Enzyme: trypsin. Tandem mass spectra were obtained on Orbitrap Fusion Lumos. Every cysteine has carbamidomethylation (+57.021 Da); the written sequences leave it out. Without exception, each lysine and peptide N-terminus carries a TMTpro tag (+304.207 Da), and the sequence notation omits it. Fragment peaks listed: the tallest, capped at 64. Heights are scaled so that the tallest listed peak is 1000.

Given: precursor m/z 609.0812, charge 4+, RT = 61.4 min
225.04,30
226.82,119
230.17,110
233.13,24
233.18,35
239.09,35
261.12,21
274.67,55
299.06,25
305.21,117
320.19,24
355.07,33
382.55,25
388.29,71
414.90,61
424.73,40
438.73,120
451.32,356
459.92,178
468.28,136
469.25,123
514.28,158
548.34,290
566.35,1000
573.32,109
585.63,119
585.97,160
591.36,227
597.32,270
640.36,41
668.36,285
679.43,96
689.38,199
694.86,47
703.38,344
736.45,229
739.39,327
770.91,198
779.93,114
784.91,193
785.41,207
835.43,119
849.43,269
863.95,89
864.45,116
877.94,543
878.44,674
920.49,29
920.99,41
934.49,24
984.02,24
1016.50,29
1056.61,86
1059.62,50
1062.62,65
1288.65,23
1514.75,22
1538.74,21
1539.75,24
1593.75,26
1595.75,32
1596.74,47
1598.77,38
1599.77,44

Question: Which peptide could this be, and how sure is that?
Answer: YEAAHLRPYYEGLS[+27.9949]K
Estimated confidence: probable

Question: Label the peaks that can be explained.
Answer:
y2: 566.35
b12 2+ isotope: 878.44
b12 2+: 877.94
y1: 451.32
b9 2+: 703.38
b4: 739.39
y2-H2O: 548.34
b3: 668.36
b2: 597.32
b11 2+: 849.43
y4: 736.45
b10 2+ isotope: 785.41
y10-NH3 2+: 770.91
b10 2+: 784.91
b12 3+ isotope: 585.97
b1: 468.28
b9 3+: 469.25
b5 2+: 438.73
b12 3+: 585.63
whole tag: 305.21
b7 2+: 573.32
y3: 679.43
b8 3+: 414.90
y2-H2O 2+: 274.67
b9-NH3 2+: 694.86
a3: 640.36
b7 3+: 382.55
int(PY-CO): 233.13
b13 2+: 934.49
int(PY): 261.12

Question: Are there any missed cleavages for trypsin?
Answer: Missed sites: 0.

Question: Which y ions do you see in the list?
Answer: y1, y2, y3 and y4.